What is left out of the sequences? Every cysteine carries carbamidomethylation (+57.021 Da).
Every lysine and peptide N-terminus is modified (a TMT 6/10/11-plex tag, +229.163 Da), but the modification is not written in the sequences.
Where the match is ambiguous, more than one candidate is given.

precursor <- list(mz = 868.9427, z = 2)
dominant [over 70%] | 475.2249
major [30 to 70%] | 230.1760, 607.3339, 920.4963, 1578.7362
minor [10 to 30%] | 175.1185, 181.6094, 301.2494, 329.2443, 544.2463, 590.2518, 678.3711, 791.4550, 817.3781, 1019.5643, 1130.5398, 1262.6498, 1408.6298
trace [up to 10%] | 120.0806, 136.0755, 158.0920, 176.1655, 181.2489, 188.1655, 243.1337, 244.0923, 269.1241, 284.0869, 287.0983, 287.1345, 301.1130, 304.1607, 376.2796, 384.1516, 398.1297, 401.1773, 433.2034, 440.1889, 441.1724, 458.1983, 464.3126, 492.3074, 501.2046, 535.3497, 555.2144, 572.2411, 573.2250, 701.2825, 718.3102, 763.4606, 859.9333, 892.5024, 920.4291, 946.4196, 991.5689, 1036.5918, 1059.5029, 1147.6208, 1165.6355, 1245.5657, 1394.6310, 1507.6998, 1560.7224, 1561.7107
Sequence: VYDALEVQN[Deamidated]GNER (0.99)
Mods: deamidation on N9 | Calculated monoisotopic mass: 1735.8580 Da | Backbone bonds with an ion: 11 of 12 | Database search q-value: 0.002 | Source protein: ATP synthase subunit beta (atpD, P0ABB6) | Residues: 26-38 | Taxon: Escherichia coli | Measured neutral mass: 1735.871 Da | Order not shown by the fragments: G10-N11
Fragment ions:
175.12 → y1
304.16 → y2
475.22 → y4
590.25 → y5
718.31 → y6
817.38 → y7
946.42 → y8
1059.50 → y9
1130.54 → y10
1245.57 → y11
1408.63 → y12
492.31 → b2
607.33 → b3
678.37 → b4
791.46 → b5
920.50 → b6
1019.56 → b7
1147.62 → b8
1262.65 → b9
158.09 → y1-NH3
287.13 → y2-NH3
401.18 → y3-NH3
458.20 → y4-NH3
572.24 → y5-H2O
573.23 → y5-NH3
701.28 → y6-NH3
464.31 → a2
892.50 → a6
991.57 → a7
859.93 → precursor-H2O^2
243.13 → int LE
244.09 → int QN[Deamidated]
287.10 → int N[Deamidated]GN
301.11 → int QN[Deamidated]G
136.08 → Imm-Y

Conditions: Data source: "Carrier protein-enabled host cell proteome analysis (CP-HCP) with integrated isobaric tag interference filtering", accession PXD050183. Organism: Escherichia coli. The study tests how a high-abundance recombinant protein (BSA) interferes with quantification of E. coli host cell proteins in TMT-multiplexed carrier-proteome experiments. It compares MS2 and MS3 (SPS with real-time search) acquisition methods and introduces an interference detection channel to flag co-isolation and co-fragmentation. Peptides were produced with trypsin as the protease. Peptides were fragmented with HCD and the spectra were recorded on Orbitrap Fusion.